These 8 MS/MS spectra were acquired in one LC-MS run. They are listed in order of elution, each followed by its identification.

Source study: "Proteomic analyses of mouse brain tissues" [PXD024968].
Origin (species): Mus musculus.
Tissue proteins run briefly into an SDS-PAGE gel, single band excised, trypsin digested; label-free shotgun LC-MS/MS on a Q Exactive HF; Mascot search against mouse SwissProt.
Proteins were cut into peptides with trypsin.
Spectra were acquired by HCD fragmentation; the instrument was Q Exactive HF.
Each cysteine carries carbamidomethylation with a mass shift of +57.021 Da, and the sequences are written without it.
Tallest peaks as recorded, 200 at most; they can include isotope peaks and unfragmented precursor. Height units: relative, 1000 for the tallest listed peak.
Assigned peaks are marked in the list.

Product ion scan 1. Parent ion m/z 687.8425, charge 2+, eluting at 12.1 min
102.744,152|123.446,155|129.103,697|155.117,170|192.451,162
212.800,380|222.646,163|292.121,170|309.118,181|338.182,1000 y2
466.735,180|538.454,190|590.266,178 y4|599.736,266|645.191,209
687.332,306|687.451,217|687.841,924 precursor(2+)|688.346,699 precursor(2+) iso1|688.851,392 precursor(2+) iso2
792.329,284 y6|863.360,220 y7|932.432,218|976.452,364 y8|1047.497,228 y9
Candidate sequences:
* KAQALASDHDYR (almost certain, 99%)

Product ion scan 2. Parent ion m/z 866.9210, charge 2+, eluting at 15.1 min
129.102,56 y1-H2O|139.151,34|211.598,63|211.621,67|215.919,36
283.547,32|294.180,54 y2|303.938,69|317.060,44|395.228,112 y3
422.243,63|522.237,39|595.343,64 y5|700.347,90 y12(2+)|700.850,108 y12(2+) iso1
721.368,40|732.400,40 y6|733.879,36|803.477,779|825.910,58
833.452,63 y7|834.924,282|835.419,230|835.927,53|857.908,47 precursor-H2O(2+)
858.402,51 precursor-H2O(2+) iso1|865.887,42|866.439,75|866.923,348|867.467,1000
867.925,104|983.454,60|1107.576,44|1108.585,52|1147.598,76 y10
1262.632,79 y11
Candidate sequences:
* VSM(ox)HDEGKTHSITFK (almost certain, 99%)

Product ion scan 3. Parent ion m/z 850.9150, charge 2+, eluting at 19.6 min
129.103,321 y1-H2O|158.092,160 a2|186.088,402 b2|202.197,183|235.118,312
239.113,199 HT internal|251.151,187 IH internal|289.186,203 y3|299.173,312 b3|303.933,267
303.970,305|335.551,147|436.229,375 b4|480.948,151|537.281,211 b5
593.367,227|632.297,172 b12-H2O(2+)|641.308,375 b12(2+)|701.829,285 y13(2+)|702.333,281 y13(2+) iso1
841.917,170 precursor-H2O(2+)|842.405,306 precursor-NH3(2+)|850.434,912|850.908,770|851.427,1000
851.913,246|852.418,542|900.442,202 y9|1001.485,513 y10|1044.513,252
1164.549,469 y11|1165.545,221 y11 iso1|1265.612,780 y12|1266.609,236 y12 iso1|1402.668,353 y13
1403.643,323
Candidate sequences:
* NAIHTYTQAGSHMAAK (almost certain, 99%)

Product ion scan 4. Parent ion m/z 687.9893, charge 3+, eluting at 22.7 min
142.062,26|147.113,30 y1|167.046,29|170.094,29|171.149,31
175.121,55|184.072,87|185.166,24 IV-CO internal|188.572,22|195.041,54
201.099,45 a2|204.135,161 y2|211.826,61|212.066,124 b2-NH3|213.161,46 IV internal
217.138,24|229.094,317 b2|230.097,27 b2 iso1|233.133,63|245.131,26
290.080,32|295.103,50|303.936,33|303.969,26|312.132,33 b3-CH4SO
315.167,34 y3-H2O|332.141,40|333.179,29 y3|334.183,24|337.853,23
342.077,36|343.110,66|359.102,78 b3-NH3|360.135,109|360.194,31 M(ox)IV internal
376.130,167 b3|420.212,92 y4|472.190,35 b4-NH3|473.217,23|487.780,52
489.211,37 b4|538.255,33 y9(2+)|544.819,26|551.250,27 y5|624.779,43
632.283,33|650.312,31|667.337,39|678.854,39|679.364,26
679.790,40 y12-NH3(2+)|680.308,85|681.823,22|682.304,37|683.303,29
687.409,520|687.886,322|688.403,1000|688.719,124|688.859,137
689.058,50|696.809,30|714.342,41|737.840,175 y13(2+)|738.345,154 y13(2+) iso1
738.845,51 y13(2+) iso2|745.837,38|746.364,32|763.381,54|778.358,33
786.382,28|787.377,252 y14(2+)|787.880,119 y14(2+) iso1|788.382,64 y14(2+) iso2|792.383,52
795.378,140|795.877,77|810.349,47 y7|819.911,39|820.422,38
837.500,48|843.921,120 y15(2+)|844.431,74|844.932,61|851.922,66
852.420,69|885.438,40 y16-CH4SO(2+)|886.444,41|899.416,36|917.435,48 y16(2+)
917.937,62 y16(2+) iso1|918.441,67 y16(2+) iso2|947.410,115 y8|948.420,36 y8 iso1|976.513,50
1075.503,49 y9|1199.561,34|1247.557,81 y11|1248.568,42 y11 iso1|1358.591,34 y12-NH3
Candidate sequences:
* NNM(ox)IVVQGDKHQMMSEGK (almost certain, 99%)

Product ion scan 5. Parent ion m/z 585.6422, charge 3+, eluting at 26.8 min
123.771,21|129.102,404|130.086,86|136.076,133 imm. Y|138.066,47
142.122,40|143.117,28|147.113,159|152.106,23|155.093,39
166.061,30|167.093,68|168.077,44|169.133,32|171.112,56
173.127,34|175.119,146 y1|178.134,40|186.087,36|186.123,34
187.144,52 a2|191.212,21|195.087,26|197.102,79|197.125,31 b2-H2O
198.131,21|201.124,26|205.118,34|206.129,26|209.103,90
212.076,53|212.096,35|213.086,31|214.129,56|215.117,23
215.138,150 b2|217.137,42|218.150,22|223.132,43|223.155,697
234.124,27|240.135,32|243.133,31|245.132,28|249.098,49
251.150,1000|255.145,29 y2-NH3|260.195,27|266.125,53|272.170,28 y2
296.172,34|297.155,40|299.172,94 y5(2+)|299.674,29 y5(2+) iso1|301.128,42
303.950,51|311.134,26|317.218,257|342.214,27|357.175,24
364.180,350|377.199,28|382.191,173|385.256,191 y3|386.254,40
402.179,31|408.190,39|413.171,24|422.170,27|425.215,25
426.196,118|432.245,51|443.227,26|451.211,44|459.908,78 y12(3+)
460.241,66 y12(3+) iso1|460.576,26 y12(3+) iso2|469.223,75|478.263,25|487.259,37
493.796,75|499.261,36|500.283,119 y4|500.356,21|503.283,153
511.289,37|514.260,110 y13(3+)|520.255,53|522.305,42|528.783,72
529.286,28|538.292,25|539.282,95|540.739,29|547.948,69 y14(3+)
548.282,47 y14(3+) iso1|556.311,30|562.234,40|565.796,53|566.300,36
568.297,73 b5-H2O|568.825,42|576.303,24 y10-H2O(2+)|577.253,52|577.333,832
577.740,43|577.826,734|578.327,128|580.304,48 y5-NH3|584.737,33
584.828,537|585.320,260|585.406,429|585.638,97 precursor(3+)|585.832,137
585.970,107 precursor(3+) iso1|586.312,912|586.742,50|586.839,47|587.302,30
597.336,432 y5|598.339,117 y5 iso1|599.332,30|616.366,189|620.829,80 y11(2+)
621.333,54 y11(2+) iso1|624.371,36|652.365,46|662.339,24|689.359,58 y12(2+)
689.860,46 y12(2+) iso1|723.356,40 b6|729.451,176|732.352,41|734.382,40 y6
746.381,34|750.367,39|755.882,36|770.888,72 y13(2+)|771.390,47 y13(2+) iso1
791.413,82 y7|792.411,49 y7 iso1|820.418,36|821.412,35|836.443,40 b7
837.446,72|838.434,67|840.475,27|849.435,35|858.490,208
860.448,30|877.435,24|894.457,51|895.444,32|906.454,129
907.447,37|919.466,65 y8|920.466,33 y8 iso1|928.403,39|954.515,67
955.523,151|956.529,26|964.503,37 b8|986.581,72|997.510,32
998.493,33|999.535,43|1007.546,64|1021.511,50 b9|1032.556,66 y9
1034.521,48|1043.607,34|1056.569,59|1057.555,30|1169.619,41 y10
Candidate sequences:
* LTYHAHLQGHPDLPR (almost certain, 99%)
Likely co-fragmented peptide: QGKEIIADGLK, 2+, precursor 586.34. Ions: y1 147.113, b2 186.087, y2 260.195, y3 317.218, y4 432.245, b4 443.227, y5 503.283, b5 556.311, y6 616.366, y7 729.451, y8 858.490, y9 986.581, y10 1043.607

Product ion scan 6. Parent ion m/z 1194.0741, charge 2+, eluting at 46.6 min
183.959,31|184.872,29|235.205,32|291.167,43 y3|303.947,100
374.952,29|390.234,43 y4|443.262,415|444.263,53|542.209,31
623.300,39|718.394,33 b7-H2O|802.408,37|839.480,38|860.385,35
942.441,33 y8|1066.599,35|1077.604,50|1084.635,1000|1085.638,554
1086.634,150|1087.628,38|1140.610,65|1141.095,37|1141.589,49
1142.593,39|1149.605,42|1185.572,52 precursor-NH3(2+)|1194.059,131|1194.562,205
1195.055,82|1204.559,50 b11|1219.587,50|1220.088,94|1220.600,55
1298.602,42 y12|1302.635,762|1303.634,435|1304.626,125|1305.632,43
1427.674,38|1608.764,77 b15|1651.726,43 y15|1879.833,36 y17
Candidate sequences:
* GLTVHDLSHEDAGLYTCQVGSK (highly likely, 90%)

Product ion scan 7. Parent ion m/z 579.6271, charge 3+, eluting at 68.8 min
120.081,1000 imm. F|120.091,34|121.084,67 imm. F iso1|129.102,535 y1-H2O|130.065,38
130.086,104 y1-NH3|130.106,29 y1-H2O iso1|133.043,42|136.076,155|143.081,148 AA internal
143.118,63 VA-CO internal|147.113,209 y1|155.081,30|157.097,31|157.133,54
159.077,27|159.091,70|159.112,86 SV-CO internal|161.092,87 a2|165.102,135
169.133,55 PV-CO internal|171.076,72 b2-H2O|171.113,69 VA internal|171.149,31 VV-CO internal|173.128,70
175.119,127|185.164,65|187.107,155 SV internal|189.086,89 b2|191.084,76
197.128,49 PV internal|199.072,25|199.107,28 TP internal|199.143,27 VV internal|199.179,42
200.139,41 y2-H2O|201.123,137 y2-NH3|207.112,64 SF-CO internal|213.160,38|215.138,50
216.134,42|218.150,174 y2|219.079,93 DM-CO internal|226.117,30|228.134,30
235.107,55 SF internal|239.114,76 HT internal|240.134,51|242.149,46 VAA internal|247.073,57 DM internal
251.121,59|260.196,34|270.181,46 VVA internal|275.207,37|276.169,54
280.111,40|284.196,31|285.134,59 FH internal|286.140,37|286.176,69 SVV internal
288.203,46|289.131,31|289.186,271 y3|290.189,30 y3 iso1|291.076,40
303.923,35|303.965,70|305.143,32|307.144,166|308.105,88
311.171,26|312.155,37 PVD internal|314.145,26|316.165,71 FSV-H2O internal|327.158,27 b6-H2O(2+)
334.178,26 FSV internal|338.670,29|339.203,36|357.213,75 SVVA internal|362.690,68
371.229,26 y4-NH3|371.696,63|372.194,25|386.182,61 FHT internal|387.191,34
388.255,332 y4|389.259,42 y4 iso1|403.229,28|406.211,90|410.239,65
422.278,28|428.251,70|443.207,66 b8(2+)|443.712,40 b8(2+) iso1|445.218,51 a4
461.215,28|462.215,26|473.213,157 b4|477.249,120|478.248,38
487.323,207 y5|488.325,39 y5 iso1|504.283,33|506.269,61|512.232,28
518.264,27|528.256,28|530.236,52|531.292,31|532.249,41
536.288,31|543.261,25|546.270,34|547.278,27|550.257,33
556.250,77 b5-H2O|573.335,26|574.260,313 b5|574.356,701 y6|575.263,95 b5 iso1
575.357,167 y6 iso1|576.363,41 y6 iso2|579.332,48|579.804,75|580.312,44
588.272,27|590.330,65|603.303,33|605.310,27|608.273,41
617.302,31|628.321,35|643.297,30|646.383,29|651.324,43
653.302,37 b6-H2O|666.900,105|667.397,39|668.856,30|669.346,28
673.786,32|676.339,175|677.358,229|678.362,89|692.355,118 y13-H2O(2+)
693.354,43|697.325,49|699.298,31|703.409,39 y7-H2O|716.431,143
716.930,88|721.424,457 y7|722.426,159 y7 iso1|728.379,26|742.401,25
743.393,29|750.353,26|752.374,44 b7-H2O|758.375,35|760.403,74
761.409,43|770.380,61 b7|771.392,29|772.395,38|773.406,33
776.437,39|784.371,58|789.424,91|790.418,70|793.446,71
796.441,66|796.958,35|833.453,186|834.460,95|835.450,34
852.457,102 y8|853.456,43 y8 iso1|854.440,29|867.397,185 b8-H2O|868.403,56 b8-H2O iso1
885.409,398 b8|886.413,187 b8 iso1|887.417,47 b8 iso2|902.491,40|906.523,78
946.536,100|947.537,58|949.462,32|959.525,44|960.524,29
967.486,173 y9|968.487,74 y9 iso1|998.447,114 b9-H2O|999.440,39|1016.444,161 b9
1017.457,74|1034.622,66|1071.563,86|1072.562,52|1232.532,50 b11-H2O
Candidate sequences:
* TSFHTPVDMFSVVAAK (almost certain, 99%)
Likely co-fragmented peptide: SKFGANAILGVSLAVCK, 3+, precursor 578.99. Ions: b2 216.134, y2 307.144, y3 406.211, y4 477.249, y5 590.330, b7 676.339, y6 677.358, y7 776.437, b8 789.424, y8 833.453, y9 946.536, b10 959.525

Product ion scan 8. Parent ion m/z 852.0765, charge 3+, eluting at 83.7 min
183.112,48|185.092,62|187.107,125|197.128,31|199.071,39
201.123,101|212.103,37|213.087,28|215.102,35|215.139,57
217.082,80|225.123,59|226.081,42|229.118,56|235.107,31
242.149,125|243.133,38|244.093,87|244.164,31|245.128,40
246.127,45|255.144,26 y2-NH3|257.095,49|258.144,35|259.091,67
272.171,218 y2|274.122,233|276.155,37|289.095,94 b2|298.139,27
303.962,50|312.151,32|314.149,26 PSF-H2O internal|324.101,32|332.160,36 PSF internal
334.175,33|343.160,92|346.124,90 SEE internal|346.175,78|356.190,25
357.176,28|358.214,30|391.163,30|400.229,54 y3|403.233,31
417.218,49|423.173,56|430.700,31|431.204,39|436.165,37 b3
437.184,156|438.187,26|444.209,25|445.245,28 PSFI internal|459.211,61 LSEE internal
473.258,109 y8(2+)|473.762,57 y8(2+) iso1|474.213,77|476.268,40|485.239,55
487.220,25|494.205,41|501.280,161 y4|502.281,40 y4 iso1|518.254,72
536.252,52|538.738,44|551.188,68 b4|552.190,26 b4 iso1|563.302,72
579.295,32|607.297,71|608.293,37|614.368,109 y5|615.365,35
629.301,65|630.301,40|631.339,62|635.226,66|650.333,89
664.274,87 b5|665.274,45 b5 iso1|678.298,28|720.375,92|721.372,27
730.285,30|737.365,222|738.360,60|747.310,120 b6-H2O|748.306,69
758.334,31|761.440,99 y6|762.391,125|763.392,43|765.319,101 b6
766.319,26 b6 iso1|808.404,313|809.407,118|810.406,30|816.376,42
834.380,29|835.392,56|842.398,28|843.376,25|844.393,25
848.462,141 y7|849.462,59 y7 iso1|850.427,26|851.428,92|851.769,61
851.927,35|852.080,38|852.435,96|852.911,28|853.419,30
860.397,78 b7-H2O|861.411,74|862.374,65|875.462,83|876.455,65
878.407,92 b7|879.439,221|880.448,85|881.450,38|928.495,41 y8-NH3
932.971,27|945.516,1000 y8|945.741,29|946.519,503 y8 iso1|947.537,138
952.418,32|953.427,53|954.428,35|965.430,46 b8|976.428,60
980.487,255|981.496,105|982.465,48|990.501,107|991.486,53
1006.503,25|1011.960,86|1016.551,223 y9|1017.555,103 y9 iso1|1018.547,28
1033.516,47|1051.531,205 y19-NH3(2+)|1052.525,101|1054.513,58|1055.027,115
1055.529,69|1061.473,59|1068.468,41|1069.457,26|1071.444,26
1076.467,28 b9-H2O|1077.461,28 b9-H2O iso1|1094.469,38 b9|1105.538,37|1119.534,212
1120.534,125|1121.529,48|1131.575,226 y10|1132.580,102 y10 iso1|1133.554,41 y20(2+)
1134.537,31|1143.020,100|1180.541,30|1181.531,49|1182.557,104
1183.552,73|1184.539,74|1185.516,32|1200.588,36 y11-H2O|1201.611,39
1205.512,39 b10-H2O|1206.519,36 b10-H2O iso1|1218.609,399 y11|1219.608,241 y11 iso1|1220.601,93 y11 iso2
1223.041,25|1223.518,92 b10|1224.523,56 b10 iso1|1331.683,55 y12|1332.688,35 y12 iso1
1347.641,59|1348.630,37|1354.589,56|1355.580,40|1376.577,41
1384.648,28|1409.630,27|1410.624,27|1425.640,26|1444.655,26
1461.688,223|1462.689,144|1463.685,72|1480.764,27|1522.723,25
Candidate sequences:
* CQFDLTLSEELSDAPSFITQPR (almost certain, 99%)